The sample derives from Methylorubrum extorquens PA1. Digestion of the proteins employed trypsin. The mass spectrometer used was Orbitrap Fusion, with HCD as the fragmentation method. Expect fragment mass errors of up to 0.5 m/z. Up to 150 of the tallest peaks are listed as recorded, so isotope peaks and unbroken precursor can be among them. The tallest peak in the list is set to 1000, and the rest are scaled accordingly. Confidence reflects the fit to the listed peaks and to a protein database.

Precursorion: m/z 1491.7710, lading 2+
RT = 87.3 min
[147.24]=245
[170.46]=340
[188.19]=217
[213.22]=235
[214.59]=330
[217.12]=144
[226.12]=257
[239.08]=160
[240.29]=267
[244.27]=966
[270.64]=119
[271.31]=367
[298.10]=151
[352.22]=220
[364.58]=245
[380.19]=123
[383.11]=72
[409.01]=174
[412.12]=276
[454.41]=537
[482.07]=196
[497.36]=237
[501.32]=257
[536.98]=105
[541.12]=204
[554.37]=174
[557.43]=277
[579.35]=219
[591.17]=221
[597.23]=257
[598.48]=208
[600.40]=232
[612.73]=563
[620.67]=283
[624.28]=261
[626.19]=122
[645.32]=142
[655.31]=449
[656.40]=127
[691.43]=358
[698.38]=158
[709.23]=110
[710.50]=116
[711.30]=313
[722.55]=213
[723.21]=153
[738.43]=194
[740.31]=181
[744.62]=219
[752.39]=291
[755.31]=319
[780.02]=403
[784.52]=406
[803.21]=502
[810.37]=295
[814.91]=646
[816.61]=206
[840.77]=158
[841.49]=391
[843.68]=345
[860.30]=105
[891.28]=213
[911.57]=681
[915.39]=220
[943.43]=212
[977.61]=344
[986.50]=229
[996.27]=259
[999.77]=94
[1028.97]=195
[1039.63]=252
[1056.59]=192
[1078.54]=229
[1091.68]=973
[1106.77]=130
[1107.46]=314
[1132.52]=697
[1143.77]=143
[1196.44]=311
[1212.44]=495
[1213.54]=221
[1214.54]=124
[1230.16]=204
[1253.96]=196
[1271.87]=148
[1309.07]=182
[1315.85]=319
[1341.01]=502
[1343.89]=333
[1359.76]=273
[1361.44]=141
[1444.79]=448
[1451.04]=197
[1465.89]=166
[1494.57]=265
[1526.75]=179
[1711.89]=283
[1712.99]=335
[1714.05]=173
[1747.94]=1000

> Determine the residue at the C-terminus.
That is lysine (K).

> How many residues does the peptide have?
A total of 30 residues.

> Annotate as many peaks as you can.
y2 = 244.27, b9-NH3 = 911.57, y4 = 454.41, y7 = 655.31, y9 = 841.49, y20²⁺ = 977.61, y18 iso1 = 1712.99, y14 = 1343.89, y18 = 1711.89, b4 = 412.12, y1 = 147.24, a5 = 497.36, b2 = 213.22, b7-H2O = 722.55, b7 = 740.31, b12 = 1271.87, y7 iso1 = 656.40, y11 = 999.77

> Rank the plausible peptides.
LVAQLSQGMTLEPGDVIAC[+57.0215]GTSVGSGPIPK
Assignment confidence: 99%

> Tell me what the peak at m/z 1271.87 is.
At m/z 1271.87 the ion is b12, which denotes the first 12 residues (LVAQLSQGMTLE), charge 1+.